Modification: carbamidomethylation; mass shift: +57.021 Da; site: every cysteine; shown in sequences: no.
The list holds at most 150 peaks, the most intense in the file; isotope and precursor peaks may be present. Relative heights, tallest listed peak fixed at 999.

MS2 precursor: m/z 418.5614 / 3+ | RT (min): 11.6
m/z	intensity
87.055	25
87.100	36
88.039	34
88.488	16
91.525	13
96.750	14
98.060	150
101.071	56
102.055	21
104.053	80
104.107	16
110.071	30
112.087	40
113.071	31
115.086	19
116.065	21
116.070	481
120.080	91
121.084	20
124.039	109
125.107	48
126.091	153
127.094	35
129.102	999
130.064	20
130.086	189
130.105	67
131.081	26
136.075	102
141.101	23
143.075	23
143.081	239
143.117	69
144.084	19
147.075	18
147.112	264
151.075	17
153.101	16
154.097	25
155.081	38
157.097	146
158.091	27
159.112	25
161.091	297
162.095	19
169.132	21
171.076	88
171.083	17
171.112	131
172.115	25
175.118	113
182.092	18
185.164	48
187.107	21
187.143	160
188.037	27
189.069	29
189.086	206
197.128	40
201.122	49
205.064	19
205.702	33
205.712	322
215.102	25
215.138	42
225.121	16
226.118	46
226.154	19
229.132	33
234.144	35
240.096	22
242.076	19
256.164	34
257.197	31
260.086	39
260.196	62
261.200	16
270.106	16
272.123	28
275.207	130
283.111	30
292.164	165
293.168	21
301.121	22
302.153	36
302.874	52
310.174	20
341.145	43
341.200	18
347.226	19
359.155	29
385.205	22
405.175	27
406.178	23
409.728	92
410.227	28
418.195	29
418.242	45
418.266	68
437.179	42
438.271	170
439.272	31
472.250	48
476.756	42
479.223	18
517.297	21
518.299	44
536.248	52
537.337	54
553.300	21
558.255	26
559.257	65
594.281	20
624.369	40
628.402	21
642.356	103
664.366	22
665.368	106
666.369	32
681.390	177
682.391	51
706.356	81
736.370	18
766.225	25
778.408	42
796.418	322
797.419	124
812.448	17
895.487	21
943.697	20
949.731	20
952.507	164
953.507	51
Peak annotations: 147.112 y1 | 275.207 y2 | 438.271 y3 | 537.337 y4 | 624.369 y5 | 681.390 y6 | 341.200 y6^2+ | 796.418 y7 | 895.487 y8 | 952.507 y9 | 476.756 y9^2+ | 189.086 b2 | 129.102 y1-H2O | 130.086 y1-NH3 | 257.197 y2-H2O | 664.366 y6-NH3 | 778.408 y7-H2O | 171.076 b2-H2O | 161.091 a2 | 242.076 DGS-H2O internal | 260.086 DGS internal | 272.123 GVD internal | 359.155 VDGS internal | 385.205 IGVD internal | 88.039 imm(D) | 136.075 imm(Y) | 130.105 y1-H2O M+1 | 162.095 a2 M+1 | 439.272 y3 M+1 | 682.391 y6 M+1 | 797.419 y7 M+1 | 953.507 y9 M+1
Sequence: STIGVDGSVYKK, very strong
Mods: none; Chemical formula: C55H92N14O19; Calculated monoisotopic mass: 1252.6663 Da; Precursor mass error: -3.1 ppm; Intensity explained: 43%; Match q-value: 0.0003

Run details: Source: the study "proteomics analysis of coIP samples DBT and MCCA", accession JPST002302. This one is from Mus musculus. Conditions of this sample: genotype: wild type; treatment: IgG control pull-down. Digestion was done with trypsin. Instrument = Q Exactive; fragmentation = HCD.